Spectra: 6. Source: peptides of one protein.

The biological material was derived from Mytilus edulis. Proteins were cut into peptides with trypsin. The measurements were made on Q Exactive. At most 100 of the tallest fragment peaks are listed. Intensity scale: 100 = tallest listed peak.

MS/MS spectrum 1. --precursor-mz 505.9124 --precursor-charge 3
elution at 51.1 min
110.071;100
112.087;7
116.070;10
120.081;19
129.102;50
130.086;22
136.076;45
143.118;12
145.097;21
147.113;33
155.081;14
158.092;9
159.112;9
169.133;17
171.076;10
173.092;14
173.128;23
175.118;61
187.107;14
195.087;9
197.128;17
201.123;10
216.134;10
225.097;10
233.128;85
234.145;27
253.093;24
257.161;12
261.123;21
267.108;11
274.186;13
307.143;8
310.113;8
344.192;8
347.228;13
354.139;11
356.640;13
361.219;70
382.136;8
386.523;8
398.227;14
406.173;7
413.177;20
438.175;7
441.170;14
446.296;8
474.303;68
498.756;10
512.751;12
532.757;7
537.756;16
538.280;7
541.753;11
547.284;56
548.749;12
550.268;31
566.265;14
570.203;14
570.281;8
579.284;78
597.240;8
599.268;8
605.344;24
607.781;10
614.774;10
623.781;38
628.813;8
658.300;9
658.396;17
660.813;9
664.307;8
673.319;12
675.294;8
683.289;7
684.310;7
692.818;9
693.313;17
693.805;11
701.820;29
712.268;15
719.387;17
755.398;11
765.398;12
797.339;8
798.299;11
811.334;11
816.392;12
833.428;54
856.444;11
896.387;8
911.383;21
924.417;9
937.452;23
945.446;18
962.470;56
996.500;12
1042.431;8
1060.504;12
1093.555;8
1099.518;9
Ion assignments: 175.118 (y1 +R), 274.186 (y2 +V), 361.219 (y3 +S), 474.303 (y4 +L), 605.344 (y5 +M), 719.387 (y6 +N), 833.428 (y7 +N), 962.470 (y8 +E), 550.268 (y9++ +H), 607.781 (y10++ +D), 658.300 (y11++ +T), 701.820 (y12++ +S), 201.123 (b2 +IS), 797.339 (b7), 911.383 (b8 +N), 1042.431 (b9 +M), 158.092 (y1-NH3), 257.161 (y2-NH3), 344.192 (y3-NH3), 945.446 (y8-NH3), 541.753 (y9-NH3++), 599.268 (y10-NH3++), 692.818 (y12-H2O++), 693.313 (y12-NH3++), 173.128 (a2), 354.139 (internal TDH), 382.136 (internal DHE), 441.170 (internal STDH), 110.071 (immonium H), 112.087 (immonium R-NH3)
Leading candidate: ISTDHENNMLSVR (0.99)
Looks chimeric with: VPYPGM[Oxidation]TGHDVLSK (3+, m/z 506.25): 147.113 (y1), 197.128 (b2), 234.145 (y2), 347.228 (y3), 446.296 (y4), 755.398 (y7), 856.444 (y8), 1060.504 (y10)

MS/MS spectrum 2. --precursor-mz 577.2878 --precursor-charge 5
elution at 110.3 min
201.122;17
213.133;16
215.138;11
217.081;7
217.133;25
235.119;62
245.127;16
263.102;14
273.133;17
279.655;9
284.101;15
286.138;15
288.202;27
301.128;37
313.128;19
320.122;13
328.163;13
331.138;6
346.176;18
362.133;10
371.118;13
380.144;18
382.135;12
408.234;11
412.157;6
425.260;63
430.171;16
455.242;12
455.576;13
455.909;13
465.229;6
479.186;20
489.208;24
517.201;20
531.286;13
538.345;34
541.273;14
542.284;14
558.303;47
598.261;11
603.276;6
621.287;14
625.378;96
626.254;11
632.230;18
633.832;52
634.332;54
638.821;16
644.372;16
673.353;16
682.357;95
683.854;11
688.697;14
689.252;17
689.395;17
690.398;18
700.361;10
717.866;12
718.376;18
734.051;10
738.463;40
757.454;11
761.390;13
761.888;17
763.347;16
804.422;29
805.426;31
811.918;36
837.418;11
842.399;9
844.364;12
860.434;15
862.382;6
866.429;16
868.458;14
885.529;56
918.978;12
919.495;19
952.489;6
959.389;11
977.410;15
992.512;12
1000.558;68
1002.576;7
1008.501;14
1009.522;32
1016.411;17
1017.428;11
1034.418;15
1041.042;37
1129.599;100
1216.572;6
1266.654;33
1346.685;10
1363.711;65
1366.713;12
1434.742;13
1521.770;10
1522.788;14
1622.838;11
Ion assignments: 288.202 (y2 +IR), 425.260 (y3 +H), 213.133 (y3++), 538.345 (y4 +L), 625.378 (y5 +S), 738.463 (y6 +L), 885.529 (y7 +F), 1000.558 (y8 +D), 1129.599 (y9 +E), 1266.654 (y10 +H), 633.832 (y10++), 1363.711 (y11 +P), 682.357 (y11++), 455.242 (y11+++), 1434.742 (y12 +A), 717.866 (y12++), 1521.770 (y13 +S), 761.390 (y13++), 1622.838 (y14 +T), 811.918 (y14++), 868.458 (y15++ +L), 918.978 (y16++ +T), 992.512 (y17++ +F), 1041.042 (y18++ +P), 837.418 (y21+++ +EYH), 866.429 (y22+++ +S), 286.138 (b3 +LGD), 408.234 (y3-NH3), 1346.685 (y11-NH3), 673.353 (y11-H2O++), 201.122 (internal LS), 215.138 (internal TL), 217.081 (internal SE), 217.133 (internal PF-CO), 235.119 (internal HP), 245.127 (internal PF), 263.102 (internal DF), 273.133 (internal YH-CO), 301.128 (internal YH), 328.163 (internal PFT-H2O), 346.176 (internal PFT), 362.133 (internal SEY-H2O), 380.144 (internal SEY), 382.135 (internal HED), 430.171 (internal EYH), 479.186 (internal PHED), 517.201 (internal SEYH), 626.254 (internal PHEDF), 455.576 (y11+++ 13C), 455.909 (y11+++ 13C2), 634.332 (y10++ 13C), 761.888 (y13++ 13C)
Leading candidate: LGDSEYHPFTLTSAPHEDFLSLHIR (0.99)

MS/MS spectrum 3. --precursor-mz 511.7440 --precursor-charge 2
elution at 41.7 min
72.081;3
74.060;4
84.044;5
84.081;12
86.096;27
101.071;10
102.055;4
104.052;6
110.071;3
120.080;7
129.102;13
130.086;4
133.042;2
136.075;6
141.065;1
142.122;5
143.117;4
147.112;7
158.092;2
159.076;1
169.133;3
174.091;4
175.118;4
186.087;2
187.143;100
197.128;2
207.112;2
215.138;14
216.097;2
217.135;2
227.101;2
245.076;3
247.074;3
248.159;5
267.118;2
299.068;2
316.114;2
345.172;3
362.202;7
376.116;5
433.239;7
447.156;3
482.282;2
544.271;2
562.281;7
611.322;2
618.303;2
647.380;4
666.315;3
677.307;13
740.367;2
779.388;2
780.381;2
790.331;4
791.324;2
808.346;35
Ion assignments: 147.112 (y1 +K), 248.159 (y2 +T), 362.202 (y3 +N), 433.239 (y4 +A), 562.281 (y5 +E), 677.307 (y6 +D), 808.346 (y7 +M), 215.138 (b2 +TI), 129.102 (y1-H2O), 130.086 (y1-NH3), 345.172 (y3-NH3), 544.271 (y5-H2O), 790.331 (y7-H2O), 791.324 (y7-NH3), 197.128 (b2-H2O), 74.060 (a1), 187.143 (a2), 158.092 (internal AN-CO), 186.087 (internal AN), 216.097 (internal NT), 245.076 (internal DE), 247.074 (internal MD), 316.114 (internal DEA), 376.116 (internal MDE), 447.156 (internal MDEA), 84.044 (immonium E-H2O), 84.081 (immonium K-NH3), 86.096 (immonium L/I), 102.055 (immonium E), 104.052 (immonium M)
Leading candidate: TIMDEANTK (0.99)

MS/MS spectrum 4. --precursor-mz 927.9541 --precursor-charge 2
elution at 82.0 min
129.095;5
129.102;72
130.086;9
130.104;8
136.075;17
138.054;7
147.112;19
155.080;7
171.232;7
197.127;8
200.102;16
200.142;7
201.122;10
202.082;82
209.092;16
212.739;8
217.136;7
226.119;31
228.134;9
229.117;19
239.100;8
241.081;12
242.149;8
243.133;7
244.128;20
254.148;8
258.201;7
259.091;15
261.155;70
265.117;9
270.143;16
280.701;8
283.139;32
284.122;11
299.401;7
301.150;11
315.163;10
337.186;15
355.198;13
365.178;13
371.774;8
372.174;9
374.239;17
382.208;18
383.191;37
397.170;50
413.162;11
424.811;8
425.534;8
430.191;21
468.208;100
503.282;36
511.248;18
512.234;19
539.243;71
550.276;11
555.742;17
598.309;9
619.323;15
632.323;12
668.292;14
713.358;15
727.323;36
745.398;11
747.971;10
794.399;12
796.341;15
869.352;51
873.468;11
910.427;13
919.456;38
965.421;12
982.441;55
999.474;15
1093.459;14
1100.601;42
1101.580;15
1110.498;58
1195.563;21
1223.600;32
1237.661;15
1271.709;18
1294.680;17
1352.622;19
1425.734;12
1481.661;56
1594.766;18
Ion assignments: 147.112 (y1 +K), 261.155 (y2 +N), 374.239 (y3 +L), 503.282 (y4 +E), 632.323 (y5 +E), 745.398 (y6 +L), 873.468 (y7 +Q), 1100.601 (y9 +NL), 1237.661 (y10 +H), 619.323 (y10++), 1294.680 (y11 +G), 1425.734 (y12 +M), 713.358 (y12++), 202.082 (b2 +SN), 315.163 (b3 +L), 430.191 (b4 +D), 869.352 (b8), 982.441 (b9 +L), 1110.498 (b10 +Q), 555.742 (b10++), 1223.600 (b11 +L), 1352.622 (b12 +E), 1481.661 (b13 +E), 1594.766 (b14 +L), 129.102 (y1-H2O), 130.086 (y1-NH3), 244.128 (y2-NH3), 413.162 (b4-NH3), 965.421 (b9-NH3), 1093.459 (b10-NH3), 668.292 (b12-NH3++), 201.122 (internal LD-CO), 228.134 (internal NL), 229.117 (internal LD), 241.081 (internal EE-H2O), 242.149 (internal LQ), 243.133 (internal LE), 259.091 (internal EE), 372.174 (internal LEE), 130.104 (y1-H2O 13C)
Leading candidate: SNLDMGHNLQLEELNK (0.99)

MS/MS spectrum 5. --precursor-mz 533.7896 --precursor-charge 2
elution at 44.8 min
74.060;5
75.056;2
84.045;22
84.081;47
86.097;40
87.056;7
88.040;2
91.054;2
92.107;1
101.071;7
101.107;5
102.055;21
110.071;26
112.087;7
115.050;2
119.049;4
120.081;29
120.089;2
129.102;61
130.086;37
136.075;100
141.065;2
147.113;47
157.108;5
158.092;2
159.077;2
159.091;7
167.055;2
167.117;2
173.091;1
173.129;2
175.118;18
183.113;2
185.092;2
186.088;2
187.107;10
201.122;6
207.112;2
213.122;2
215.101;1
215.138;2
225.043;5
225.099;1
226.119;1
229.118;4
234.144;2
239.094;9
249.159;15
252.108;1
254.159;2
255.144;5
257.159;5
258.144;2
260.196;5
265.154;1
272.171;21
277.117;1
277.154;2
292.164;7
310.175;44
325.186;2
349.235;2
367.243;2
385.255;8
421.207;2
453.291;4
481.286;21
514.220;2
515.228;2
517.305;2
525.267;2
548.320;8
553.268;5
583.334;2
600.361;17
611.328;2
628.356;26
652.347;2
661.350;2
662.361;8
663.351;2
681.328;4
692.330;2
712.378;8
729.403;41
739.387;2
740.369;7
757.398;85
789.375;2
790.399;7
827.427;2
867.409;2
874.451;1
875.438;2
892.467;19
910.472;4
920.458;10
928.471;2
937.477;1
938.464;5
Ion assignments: 147.113 (y1 +K), 310.175 (y2 +Y), 910.472 (y7), 254.159 (b2 +RP), 367.243 (b3 +L), 481.286 (b4 +N), 628.356 (b5 +F), 757.398 (b6 +E), 920.458 (b7 +Y), 129.102 (y1-H2O), 130.086 (y1-NH3), 292.164 (y2-H2O), 421.207 (y3-H2O), 349.235 (b3-H2O), 611.328 (b5-NH3), 739.387 (b6-H2O), 740.369 (b6-NH3), 453.291 (a4), 600.361 (a5), 729.403 (a6), 892.467 (a7), 525.267 (prec-NH3++), 277.117 (internal FE), 325.186 (internal PLN), 84.045 (immonium E-H2O), 84.081 (immonium K-NH3), 86.097 (immonium L/I), 87.056 (immonium N), 101.107 (immonium K), 102.055 (immonium E), 112.087 (immonium R-NH3), 120.081 (immonium F), 136.075 (immonium Y)
Leading candidate: RPLNFEYK (0.99)

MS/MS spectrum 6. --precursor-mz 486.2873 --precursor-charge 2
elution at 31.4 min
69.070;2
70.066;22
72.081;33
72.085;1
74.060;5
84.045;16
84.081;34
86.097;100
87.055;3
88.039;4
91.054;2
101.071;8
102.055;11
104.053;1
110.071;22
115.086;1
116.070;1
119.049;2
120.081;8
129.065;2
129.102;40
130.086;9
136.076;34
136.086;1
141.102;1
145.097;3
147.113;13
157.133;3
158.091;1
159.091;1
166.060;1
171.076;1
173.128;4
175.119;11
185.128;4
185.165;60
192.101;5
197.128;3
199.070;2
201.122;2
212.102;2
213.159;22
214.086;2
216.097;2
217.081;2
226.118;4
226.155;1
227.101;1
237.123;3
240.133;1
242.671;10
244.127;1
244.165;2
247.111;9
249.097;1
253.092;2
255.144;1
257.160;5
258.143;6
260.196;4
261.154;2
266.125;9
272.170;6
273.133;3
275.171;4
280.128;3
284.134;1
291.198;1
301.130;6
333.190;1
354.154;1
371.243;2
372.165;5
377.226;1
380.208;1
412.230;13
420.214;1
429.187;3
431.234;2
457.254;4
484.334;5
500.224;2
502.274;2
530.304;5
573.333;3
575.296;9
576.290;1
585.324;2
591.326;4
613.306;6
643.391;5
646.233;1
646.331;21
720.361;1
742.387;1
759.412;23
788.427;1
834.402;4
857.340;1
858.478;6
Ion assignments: 147.113 (y1 +K), 275.171 (y2 +Q), 412.230 (y3 +H), 575.296 (y4 +Y), 646.331 (y5 +A), 759.412 (y6 +I), 380.208 (y6++), 858.478 (y7 +V), 213.159 (b2 +LV), 129.102 (y1-H2O), 130.086 (y1-NH3), 257.160 (y2-H2O), 258.143 (y2-NH3), 742.387 (y6-NH3), 185.165 (a2), 157.133 (internal IA-CO), 185.128 (internal IA), 266.125 (internal HQ), 273.133 (internal YH-CO), 301.130 (internal YH), 372.165 (internal AYH), 429.187 (internal YHQ), 500.224 (internal AYHQ), 72.081 (immonium V), 84.045 (immonium Q-NH3), 84.081 (immonium K-NH3), 86.097 (immonium L/I), 101.071 (immonium Q), 110.071 (immonium H), 136.076 (immonium Y)
Leading candidate: LVIAYHQK (0.99)

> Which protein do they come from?
NAD(P)H oxidase (H2O2-forming) (MEDL_7909, A0A8S3QDP3).